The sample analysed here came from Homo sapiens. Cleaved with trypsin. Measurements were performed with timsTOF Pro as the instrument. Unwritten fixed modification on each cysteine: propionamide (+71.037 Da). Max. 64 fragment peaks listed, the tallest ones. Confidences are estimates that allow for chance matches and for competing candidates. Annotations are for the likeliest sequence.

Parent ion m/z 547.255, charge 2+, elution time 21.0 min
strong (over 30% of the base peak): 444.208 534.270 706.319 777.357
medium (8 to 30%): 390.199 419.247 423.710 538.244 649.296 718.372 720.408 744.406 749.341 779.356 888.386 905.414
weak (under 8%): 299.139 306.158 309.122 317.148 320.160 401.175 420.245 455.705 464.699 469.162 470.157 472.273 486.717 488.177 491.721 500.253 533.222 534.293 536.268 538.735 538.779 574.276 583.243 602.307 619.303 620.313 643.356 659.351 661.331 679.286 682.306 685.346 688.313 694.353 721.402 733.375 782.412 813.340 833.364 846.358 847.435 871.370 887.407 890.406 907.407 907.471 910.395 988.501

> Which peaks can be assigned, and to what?
- 306.158: y2
- 419.247: y3
- 534.270: y4
- 649.296: y5
- 706.319: y6
- 777.357: y7
- 905.414: y8
- 317.148: b3
- 688.313: y6-H2O
- 887.407: y8-H2O
- 888.386: y8-NH3
- 444.208: y8-H2O^2
- 299.139: b3-H2O
- 538.244: p-H2O^2
- 538.735: p-NH3^2

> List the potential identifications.
STQAGDDLMR - confident